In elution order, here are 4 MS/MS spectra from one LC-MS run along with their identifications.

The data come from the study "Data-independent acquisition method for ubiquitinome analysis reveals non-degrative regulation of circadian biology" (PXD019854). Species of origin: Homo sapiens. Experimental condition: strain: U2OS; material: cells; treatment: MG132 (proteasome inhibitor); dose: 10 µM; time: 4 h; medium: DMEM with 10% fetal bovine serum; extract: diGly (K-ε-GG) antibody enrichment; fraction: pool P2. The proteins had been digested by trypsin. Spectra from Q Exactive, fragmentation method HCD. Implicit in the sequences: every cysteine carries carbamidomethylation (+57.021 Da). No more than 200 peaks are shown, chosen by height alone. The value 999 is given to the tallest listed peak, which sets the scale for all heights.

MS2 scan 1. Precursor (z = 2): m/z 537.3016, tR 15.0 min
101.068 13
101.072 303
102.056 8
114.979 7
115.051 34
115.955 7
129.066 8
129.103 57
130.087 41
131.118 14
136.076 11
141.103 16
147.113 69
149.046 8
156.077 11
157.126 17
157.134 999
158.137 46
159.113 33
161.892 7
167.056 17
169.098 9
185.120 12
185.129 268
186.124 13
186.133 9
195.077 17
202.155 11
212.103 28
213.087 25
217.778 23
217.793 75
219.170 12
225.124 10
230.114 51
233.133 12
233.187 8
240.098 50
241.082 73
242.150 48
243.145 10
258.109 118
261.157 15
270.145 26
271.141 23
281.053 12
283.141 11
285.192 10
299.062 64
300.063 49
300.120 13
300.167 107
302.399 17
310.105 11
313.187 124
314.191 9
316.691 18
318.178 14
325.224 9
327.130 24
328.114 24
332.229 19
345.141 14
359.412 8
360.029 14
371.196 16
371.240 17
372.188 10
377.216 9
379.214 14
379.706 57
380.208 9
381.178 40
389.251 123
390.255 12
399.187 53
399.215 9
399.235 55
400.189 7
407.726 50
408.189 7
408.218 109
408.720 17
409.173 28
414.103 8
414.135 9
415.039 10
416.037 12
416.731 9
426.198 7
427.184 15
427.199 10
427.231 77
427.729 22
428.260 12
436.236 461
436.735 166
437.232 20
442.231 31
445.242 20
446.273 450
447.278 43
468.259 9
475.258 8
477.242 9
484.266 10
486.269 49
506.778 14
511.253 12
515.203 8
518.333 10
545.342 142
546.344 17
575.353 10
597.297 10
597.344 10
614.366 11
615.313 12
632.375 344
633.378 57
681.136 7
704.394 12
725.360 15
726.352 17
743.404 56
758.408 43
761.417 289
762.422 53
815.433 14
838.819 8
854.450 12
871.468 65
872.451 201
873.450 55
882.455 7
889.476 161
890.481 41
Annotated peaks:
mz,ion
147.113,y1 +K
389.251,y2 +K[GG]
446.273,y3 +G
545.342,y4 +V
632.375,y5 +S
316.691,y5++
761.417,y6 +E
889.476,y7 +Q
445.242,y7++
185.129,b2 +AI
313.187,b3 +Q
442.231,b4 +E
129.103,y1-H2O
130.087,y1-NH3
371.240,y2-H2O
428.260,y3-H2O
614.366,y5-H2O
743.404,y6-H2O
871.468,y7-H2O
872.451,y7-NH3
436.236,y7-H2O++
511.253,b5-H2O
157.134,a2
285.192,a3
230.114,internal QE-CO
240.098,internal QE-H2O
242.150,internal IQ
258.109,internal QE
300.167,internal GK[GG]
327.130,internal QES-H2O
345.141,internal QES
371.196,internal IQE
399.235,internal VGK[GG]
486.269,internal SVGK[GG]
101.072,Q immonium
102.056,E immonium
158.137,a2 M+1
186.133,b2 M+1
314.191,b3 M+1
390.255,y2 M+1
436.735,y7-H2O++ M+1
447.278,y3 M+1
546.344,y4 M+1
633.378,y5 M+1
762.422,y6 M+1
873.450,y7-NH3 M+1
890.481,y7 M+1
ID: AIQESVGK[GG]K - very strong
Calculated mass: 1072.5877 Da
Precursor mass error: +0.9 ppm
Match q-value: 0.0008
Protein match: Caspase recruitment domain-containing protein 10 (CARD10, Q9BWT7)

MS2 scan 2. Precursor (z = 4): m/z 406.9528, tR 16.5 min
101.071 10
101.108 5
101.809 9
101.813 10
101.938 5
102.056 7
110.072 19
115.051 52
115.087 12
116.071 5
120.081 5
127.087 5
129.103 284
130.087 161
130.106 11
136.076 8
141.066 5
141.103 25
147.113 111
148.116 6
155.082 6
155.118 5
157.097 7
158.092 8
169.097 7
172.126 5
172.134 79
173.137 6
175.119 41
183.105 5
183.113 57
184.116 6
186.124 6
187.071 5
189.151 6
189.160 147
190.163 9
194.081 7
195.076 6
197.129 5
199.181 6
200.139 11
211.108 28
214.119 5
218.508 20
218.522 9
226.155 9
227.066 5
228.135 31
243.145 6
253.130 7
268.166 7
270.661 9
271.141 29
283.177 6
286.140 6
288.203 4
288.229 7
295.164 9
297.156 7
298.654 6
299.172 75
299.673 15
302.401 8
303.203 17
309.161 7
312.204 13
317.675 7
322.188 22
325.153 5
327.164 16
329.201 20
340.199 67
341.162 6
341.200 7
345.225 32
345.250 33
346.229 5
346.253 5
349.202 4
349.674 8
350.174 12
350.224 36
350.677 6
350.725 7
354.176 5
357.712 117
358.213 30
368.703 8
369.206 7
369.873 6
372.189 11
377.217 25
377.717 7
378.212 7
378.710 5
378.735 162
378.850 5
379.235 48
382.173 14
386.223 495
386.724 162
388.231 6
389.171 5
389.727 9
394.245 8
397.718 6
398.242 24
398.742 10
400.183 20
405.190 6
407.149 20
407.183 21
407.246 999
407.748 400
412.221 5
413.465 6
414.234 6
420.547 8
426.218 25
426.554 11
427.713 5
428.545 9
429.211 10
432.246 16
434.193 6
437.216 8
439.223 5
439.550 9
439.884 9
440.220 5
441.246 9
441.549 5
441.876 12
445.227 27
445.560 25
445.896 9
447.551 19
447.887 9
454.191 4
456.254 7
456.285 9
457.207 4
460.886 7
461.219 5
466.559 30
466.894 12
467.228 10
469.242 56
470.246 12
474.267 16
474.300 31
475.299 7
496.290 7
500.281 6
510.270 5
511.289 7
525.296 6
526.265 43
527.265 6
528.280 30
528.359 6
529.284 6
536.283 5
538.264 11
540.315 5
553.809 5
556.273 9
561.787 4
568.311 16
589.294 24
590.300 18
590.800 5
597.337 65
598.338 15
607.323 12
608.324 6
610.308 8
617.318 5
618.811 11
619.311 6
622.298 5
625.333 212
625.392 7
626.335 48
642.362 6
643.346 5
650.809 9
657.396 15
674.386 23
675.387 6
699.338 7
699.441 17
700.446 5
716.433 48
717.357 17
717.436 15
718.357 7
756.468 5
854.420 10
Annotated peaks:
mz,ion
175.119,y1 +R
288.203,y2 +L
345.225,y3 +G
474.267,y4 +E
589.294,y5 +D
717.357,y6 +Q
854.420,y7 +H
427.713,y7++
622.298,y9++ +K[GG]M[Oxidation]
650.809,y10++ +G
699.338,y11++ +P
466.559,y11+++
228.135,b2 +LN
158.092,y1-NH3
456.254,y4-H2O
350.174,y6-H2O++
590.300,y9-CH4SO++
618.811,y10-CH4SO++
211.108,b2-NH3
607.323,b5-NH3
200.139,a2
101.071,Q immonium
102.056,E immonium
110.072,H immonium
346.229,y3 M+1
350.677,y6-H2O++ M+1
466.894,y11+++ M+1
467.228,y11+++ M+2
590.800,y9-CH4SO++ M+1
608.324,b5-NH3 M+1
619.311,y10-CH4SO++ M+1
718.357,y6 M+1
ID: LNPGK[GG]M[Oxidation]HQDEGLR - strong
Calculated mass: 1623.7787 Da
Precursor mass error: +2.1 ppm
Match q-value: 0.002
Protein match: Angiomotin (AMOT, Q4VCS5)

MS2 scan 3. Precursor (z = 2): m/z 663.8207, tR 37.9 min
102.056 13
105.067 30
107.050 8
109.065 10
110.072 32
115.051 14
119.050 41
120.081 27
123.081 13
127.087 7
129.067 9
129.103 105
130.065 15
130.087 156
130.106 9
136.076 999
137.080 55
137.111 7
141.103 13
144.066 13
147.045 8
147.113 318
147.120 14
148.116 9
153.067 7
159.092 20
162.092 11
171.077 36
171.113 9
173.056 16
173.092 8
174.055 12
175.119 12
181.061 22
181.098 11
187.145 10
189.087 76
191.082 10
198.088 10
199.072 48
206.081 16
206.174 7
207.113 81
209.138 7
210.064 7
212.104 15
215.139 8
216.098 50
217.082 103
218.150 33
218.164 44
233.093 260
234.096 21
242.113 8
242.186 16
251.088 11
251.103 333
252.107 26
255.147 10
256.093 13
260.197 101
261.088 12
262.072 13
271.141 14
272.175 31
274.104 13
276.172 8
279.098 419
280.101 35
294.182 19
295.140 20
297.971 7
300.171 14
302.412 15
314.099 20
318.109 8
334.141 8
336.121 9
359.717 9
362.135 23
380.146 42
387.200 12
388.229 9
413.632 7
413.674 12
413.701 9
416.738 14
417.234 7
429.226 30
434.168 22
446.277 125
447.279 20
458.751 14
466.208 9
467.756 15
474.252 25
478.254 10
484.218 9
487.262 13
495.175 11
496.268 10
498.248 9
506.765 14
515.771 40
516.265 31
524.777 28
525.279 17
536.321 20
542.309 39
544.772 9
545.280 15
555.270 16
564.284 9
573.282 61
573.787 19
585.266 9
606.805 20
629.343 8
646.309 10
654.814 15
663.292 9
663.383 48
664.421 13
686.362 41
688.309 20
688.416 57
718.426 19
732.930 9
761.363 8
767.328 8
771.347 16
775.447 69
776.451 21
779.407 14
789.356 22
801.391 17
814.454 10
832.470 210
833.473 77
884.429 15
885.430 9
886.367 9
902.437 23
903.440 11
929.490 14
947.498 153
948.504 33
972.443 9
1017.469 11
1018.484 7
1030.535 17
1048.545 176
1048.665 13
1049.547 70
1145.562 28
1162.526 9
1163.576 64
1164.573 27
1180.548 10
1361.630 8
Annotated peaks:
mz,ion
147.113,y1 +K
260.197,y2 +I
446.277,y3 +W
688.416,y4 +K[GG]
775.447,y5 +S
388.229,y5++
832.470,y6 +G
416.738,y6++
947.498,y7 +D
474.252,y7++
1048.545,y8 +T
524.777,y8++
1163.576,y9 +D
279.098,b2 +YD
380.146,b3 +T
495.175,b4 +D
129.103,y1-H2O
130.087,y1-NH3
242.186,y2-H2O
814.454,y6-H2O
929.490,y7-H2O
1030.535,y8-H2O
515.771,y8-H2O++
516.265,y8-NH3++
1145.562,y9-H2O
573.282,y9-H2O++
261.088,b2-H2O
362.135,b3-H2O
1162.526,b9-H2O
251.103,a2
654.814,precursor-H2O++
173.056,internal DG
189.087,internal DT-CO
199.072,internal DT-H2O
217.082,internal DT
256.093,internal TDG-H2O
272.175,internal WI-CO
274.104,internal TDG
300.171,internal WI
387.200,internal GSK[GG]
429.226,internal K[GG]W
542.309,internal K[GG]WI
629.343,internal SK[GG]WI
136.076,Y immonium
159.092,W immonium
130.106,y1-H2O M+1
137.080,Y immonium M+1
148.116,y1 M+1
252.107,a2 M+1
280.101,b2 M+1
447.279,y3 M+1
525.279,y8++ M+1
573.787,y9-H2O++ M+1
776.451,y5 M+1
833.473,y6 M+1
948.504,y7 M+1
1049.547,y8 M+1
1164.573,y9 M+1
ID: YDTDGSK[GG]WIK - very strong
Calculated mass: 1325.6252 Da
Precursor mass error: +1.3 ppm
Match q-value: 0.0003
Protein match: Actin-related protein 3 (ACTR3, P61158)

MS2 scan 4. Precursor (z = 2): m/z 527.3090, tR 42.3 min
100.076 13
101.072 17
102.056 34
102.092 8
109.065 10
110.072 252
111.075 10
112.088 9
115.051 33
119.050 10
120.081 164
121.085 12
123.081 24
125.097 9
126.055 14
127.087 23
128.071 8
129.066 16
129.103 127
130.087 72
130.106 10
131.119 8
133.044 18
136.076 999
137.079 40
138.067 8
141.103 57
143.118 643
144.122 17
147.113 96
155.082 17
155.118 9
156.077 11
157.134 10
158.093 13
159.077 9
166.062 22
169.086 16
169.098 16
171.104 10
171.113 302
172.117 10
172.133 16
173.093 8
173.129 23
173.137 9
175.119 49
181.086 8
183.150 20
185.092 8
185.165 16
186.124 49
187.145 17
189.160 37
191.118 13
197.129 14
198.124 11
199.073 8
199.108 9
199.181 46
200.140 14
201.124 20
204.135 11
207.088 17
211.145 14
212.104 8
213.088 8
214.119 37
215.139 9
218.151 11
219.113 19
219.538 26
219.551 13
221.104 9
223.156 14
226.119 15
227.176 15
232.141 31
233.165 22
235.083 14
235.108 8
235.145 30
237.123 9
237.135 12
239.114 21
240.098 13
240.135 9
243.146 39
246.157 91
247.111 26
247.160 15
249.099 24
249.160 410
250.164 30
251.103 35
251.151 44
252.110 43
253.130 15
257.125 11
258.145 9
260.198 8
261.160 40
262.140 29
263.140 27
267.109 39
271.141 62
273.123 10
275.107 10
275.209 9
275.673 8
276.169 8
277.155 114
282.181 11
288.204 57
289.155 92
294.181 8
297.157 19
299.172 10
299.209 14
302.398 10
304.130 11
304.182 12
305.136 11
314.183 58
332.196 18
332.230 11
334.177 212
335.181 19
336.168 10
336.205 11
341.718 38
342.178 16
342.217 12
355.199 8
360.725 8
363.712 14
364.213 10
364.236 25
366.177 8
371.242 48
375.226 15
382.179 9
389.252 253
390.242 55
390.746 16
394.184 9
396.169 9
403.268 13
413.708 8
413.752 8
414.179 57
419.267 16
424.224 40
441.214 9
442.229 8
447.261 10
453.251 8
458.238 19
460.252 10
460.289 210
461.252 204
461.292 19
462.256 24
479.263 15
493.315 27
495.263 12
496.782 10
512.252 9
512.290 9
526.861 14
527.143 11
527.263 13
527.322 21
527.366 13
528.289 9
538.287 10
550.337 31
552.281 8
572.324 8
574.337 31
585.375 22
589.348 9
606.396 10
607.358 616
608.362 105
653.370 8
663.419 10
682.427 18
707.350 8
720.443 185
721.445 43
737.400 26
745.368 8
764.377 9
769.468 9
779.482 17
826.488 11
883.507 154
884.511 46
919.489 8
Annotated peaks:
mz,ion
147.113,y1 +K
389.252,y2 +K[GG]
460.289,y3 +A
607.358,y4 +F
304.182,y4++
720.443,y5 +I
360.725,y5++
883.507,y6 +Y
171.113,b2 +AV
334.177,b3 +Y
447.261,b4 +I
129.103,y1-H2O
130.087,y1-NH3
371.242,y2-H2O
589.348,y4-H2O
143.118,a2
419.267,a4
191.118,internal FA-CO
219.113,internal FA
233.165,internal IF-CO
235.145,internal VY-CO
249.160,internal YI-CO
261.160,internal IF
263.140,internal VY
277.155,internal YI
314.183,internal AK[GG]
332.196,internal IFA
424.224,internal YIF
461.252,internal FAK[GG]
495.263,internal YIFA
574.337,internal IFAK[GG]
120.081,F immonium
136.076,Y immonium
121.085,F immonium M+1
130.106,y1-H2O M+1
137.079,Y immonium M+1
144.122,a2 M+1
172.117,b2 M+1
250.164,internal YI-CO M+1
335.181,b3 M+1
461.292,y3 M+1
462.256,internal FAK[GG] M+1
608.362,y4 M+1
721.445,y5 M+1
884.511,y6 M+1
ID: AVYIFAK[GG]K - very strong
Calculated mass: 1052.6019 Da
Precursor mass error: +1.5 ppm
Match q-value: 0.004